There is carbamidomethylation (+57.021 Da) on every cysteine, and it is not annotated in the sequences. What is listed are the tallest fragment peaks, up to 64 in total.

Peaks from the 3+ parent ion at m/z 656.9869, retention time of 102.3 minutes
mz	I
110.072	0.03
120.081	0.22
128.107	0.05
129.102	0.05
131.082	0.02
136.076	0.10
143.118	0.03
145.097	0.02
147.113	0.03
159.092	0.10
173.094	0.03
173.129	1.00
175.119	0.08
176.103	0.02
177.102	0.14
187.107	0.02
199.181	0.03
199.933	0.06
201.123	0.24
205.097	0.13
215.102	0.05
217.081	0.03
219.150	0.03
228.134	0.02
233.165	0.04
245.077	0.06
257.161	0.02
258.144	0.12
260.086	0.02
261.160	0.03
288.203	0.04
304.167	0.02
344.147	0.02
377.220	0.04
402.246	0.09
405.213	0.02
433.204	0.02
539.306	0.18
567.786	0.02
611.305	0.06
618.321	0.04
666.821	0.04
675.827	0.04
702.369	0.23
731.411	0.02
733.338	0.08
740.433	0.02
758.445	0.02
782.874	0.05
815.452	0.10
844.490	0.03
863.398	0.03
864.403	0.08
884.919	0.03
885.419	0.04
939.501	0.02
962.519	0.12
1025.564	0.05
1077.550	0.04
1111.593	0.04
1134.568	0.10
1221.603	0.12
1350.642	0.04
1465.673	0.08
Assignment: no peptide assigned
Precursor neutral mass: 1967.939 Da

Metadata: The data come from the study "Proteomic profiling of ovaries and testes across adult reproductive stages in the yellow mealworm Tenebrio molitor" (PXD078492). Organism of origin: Tenebrio molitor. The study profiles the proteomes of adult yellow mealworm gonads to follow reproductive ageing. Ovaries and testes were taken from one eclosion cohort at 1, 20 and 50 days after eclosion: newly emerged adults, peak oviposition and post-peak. Experimental condition: material: ovary; time: 1 days post-eclosion. The proteins underwent trypsin digestion. The instrument was Q Exactive HF, and the fragmentation method was HCD.